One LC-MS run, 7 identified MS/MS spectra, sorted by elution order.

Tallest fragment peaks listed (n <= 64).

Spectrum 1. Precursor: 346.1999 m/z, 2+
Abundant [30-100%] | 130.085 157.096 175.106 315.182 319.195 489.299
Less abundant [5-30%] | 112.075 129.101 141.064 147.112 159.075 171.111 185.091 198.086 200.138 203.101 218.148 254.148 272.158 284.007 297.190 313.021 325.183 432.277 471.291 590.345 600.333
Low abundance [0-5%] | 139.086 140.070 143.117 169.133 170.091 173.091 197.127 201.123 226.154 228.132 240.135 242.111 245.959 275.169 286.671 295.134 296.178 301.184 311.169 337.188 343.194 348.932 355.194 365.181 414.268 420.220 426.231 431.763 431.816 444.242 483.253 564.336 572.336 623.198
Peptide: TTGLTAK, probability 99%
Annotation:
489.299	y5
130.085	y1-NH3
175.106	a2
319.195	y3
590.345	y6
129.101	y1-H2O
218.148	y2
203.101	b2
147.112	y1
254.148	internal-TGL-H2O
272.158	internal-TGL
432.277	y4
471.291	y5-H2O
159.075	internal-TG
185.091	b2-H2O
200.138	y2-H2O
171.111	internal-GL
141.064	internal-TG-H2O
143.117	internal-GL-CO
355.194	b4-H2O
572.336	y6-H2O
414.268	y4-H2O
343.194	internal-GLTA
242.111	b3-H2O
301.184	y3-H2O
201.123	y2-NH3
286.671	y6-H2O^2
173.091	internal-TA

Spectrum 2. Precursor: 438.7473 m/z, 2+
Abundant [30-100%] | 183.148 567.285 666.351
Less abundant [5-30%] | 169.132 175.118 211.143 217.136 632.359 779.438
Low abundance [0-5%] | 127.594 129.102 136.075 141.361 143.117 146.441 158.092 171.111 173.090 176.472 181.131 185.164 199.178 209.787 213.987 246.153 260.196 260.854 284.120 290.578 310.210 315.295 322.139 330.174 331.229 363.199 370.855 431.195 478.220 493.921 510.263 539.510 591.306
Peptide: PIVGYTAR, probability 99%
Annotation:
666.351	y6
183.148	a2
567.285	y5
211.143	b2
175.118	y1
779.438	y7
510.263	y4
136.075	immonium Y
158.092	y1-NH3
173.090	internal-TA
330.174	y3-NH3
246.153	y2
322.139	internal-GYT
310.210	b3

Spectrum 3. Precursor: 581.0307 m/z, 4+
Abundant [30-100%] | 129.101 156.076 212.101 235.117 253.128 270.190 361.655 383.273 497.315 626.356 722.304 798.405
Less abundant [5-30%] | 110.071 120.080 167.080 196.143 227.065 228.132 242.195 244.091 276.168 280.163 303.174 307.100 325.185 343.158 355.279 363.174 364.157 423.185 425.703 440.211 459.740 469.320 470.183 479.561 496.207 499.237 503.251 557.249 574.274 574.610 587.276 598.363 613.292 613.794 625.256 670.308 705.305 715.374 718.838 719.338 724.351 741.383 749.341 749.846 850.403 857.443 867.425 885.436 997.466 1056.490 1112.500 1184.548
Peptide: RILNEDGSPNLDFKPEDQPH, probability 99%
Annotation:
722.304	y6
497.315	b4
383.273	b3
253.128	y2
212.101	internal-PN
235.117	y2-H2O
798.405	b7
626.356	b5
270.190	b2
361.655	y6^2
156.076	y1
741.383	b6
440.211	internal-PNLD
719.338	y12^2 13C
718.838	y12^2
364.157	y3-NH3
355.279	a3
470.183	internal-PEDQ
276.168	internal-FK
242.195	a2
885.436	b8
110.071	immonium H
598.363	a5
850.403	y7
496.207	y4
479.561	y12^3
867.425	b8-H2O
857.443	a8
228.132	internal-LN
363.174	y3-H2O
325.185	internal-PNL
724.351	b6-NH3
499.237	y8^2
587.276	internal-PNLDF
613.794	y10^2 13C
670.308	y11^2
997.466	y8
120.080	immonium F
613.292	y10^2
343.158	internal-NLD
469.320	a4
244.091	internal-NE
625.256	y5
425.703	y7^2
1112.500	y9
715.374	internal-PNLDFK

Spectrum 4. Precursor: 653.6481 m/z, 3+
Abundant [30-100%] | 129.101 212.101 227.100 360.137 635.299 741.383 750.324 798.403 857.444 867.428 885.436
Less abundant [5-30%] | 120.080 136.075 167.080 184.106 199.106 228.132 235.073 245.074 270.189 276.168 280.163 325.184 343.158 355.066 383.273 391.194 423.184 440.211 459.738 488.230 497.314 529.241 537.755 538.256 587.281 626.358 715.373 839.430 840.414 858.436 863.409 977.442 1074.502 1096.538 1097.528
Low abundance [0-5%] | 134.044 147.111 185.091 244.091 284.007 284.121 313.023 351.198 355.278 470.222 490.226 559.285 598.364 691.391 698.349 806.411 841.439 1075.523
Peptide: RILNEDGSPNLDFKPED, probability 99%
Annotation:
360.137	y3
885.436	b8
212.101	internal-PN
741.383	b6
227.100	internal-PE
635.299	y5
798.403	b7
750.324	y6
867.428	b8-H2O
857.444	a8
488.230	y4
538.256	y9^2 13C
537.755	y9^2
626.358	b5
497.314	b4
383.273	b3
440.211	internal-PNLD
1096.538	b10
325.184	internal-PNL
276.168	internal-FK
863.409	y7
199.106	internal-PE-CO
529.241	y9-NH3^2
167.080	internal-SP-H2O
245.074	y2-H2O
840.414	b15-NH3^2
270.189	b2
184.106	internal-PN-CO
120.080	immonium F
977.442	y8
228.132	internal-LN
1074.502	y9
587.281	internal-PNLDF
715.373	internal-PNLDFK
343.158	internal-NLD
391.194	b7-NH3^2
355.278	a3
598.364	a5
470.222	y4-H2O
244.091	internal-NE
490.226	internal-NLDF
134.044	y1
185.091	internal-SP

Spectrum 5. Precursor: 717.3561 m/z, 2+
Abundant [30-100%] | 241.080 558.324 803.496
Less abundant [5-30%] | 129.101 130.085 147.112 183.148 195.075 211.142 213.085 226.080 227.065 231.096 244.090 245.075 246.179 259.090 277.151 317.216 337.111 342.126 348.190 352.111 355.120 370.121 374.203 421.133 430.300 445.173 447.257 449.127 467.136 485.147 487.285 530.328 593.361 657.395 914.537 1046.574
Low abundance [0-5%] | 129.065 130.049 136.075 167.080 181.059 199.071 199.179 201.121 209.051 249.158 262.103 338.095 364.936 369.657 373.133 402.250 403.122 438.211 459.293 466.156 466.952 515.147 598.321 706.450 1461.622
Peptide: EEEDQPIYLAVK, probability 99%
Annotation:
803.496	y7
241.080	b2-H2O
558.324	internal-PIYLA
593.361	y5
317.216	y3
430.300	y4
147.112	y1
245.075	internal-ED
485.147	b4-H2O
227.065	internal-ED-H2O
374.203	internal-PIY
231.096	a2
348.190	internal-YLA
370.121	b3-H2O
1046.574	y9
130.085	y1-NH3
355.120	internal-EDQ-H2O
244.090	internal-DQ
211.142	internal-PI
183.148	internal-PI-CO
259.090	b2
487.285	internal-PIYL
129.101	y1-H2O
246.179	y2
657.395	internal-PIYLAV
447.257	internal-YLAV
277.151	internal-IY
249.158	internal-IY-CO
706.450	y6
136.075	immonium Y
373.133	internal-EDQ
402.250	y7^2

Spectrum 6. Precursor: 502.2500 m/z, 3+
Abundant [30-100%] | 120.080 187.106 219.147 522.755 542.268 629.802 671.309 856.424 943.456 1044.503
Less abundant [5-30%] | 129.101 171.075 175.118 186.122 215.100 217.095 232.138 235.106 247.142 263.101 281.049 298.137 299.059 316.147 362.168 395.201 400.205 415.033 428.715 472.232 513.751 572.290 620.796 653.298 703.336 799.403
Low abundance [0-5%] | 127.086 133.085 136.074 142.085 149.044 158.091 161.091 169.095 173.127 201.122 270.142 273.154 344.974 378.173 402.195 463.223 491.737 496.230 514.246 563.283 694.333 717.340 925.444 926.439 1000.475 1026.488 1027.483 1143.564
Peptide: VFDVTSGKEFYGR, probability 99%
Annotation:
120.080	immonium F
219.147	a2
671.309	y5
187.106	internal-DV-CO
522.755	y9^2
943.456	y8
542.268	y4
1044.503	y9
629.802	y11^2
856.424	y7
472.232	y8^2
263.101	internal-FD
572.290	y10^2
215.100	internal-DV
703.336	y12^2
362.168	b3
395.201	y3
799.403	y6
186.122	internal-GK
247.142	b2
428.715	y7^2
232.138	y2
175.118	y1
298.137	internal-DVT-H2O
653.298	y5-H2O
316.147	internal-DVT
235.106	internal-FD-CO
400.205	y6^2
620.796	y11-H2O^2
513.751	y9-H2O^2
563.283	y10-H2O^2
463.223	y8-H2O^2
201.122	internal-VT
273.154	internal-SGK
514.246	y9-NH3^2
1027.483	y9-NH3
402.195	internal-SGKE
694.333	y12-H2O^2
173.127	internal-VT-CO
926.439	y8-H2O 13C
1026.488	y9-H2O
158.091	y1-NH3
378.173	y3-NH3
925.444	y8-H2O
1143.564	y10
136.074	immonium Y

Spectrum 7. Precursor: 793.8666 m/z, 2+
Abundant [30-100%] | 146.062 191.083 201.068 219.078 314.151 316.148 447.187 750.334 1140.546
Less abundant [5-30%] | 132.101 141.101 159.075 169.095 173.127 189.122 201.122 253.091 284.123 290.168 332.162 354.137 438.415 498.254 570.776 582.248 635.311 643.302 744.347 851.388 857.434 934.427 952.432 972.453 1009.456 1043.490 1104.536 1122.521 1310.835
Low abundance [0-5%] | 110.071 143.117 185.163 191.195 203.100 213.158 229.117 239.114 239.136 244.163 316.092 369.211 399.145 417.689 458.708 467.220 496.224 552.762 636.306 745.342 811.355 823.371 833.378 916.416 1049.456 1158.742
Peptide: MSLDPADLTHDTTGL, probability 99%
Annotation:
1140.546	y11
219.078	b2
314.151	b3-H2O
316.148	internal-SLD
191.083	a2
447.187	b4
201.068	b2-H2O
284.123	internal-DPA
173.127	internal-SL-CO
201.122	internal-SL
643.302	y6
1122.521	y11-H2O
744.347	y7
570.776	y11^2
189.122	y2
253.091	internal-HD
635.311	internal-PADLTH
857.434	y8
972.453	y9
1043.490	y10
354.137	internal-THD
332.162	b3
290.168	y3
159.075	internal-TG
141.101	internal-PA-CO
498.254	internal-PADLT
169.095	internal-PA
132.101	y1
110.071	immonium H
229.117	internal-LD
239.114	internal-TH
467.220	internal-DLTH
399.145	internal-DPAD
203.100	internal-TT

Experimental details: The specimen is from Homo sapiens. Fragmentation method: HCD.